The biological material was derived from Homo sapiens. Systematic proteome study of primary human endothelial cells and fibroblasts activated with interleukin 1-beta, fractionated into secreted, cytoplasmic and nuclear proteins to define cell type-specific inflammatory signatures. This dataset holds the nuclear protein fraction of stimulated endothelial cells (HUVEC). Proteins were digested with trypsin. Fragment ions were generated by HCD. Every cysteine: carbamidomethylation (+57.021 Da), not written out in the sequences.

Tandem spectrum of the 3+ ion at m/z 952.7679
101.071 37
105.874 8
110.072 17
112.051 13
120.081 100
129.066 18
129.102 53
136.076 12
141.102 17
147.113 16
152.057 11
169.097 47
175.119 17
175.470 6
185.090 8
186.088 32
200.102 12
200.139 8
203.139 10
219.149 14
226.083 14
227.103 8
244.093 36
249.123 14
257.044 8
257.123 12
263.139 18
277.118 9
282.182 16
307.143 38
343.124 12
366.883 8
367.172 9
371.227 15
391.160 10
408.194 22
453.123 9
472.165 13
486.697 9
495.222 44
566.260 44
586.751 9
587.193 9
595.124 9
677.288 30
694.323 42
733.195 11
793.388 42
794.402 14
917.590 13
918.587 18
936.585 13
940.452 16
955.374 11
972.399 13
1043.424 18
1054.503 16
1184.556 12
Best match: (ac)-GENEDEKQAQAGQVFENFVQASTCK, probability 99%
Modifications: acetylation on the N-terminus | Monoisotopic mass: 2855.2668 Da | Precursor mass error: +5.3 ppm | Backbone bonds with an ion: 14 of 24 | From protein: [F-actin]-monooxygenase MICAL2 (MICAL2, O94851) | Neutral mass: 2855.282 Da
Ion assignments:
101.071 37 imm. Q
105.874 8 none
110.072 17 none
112.051 13 none
120.081 100 imm. F
129.066 18 internal AG
129.102 53 y1-H2O
136.076 12 none
141.102 17 none
147.113 16 y1
152.057 11 none
169.097 47 none
175.119 17 none
175.470 6 none
185.090 8 none
186.088 32 internal GQ
200.102 12 internal QA
200.139 8 none
203.139 10 none
219.149 14 none
226.083 14 internal EN-H2O
227.103 8 none
244.093 36 internal EN
249.123 14 internal FE-CO
257.044 8 none
257.123 12 internal QAG
263.139 18 none
277.118 9 internal FE
282.182 16 none
307.143 38 y2
343.124 12 b3
366.883 8 none
367.172 9 none
371.227 15 none
391.160 10 y3-NH3
408.194 22 y3
453.123 9 none
472.165 13 b4
486.697 9 b8^2
495.222 44 y4
566.260 44 y5
586.751 9 none
587.193 9 b5
595.124 9 none
677.288 30 y6-NH3
694.323 42 y6
733.195 11 none
793.388 42 y7
794.402 14 none
917.590 13 none
918.587 18 none
936.585 13 none
940.452 16 y8
955.374 11 b8-NH3
972.399 13 b8
1043.424 18 b9
1054.503 16 y9
1184.556 12 y21-NH3^2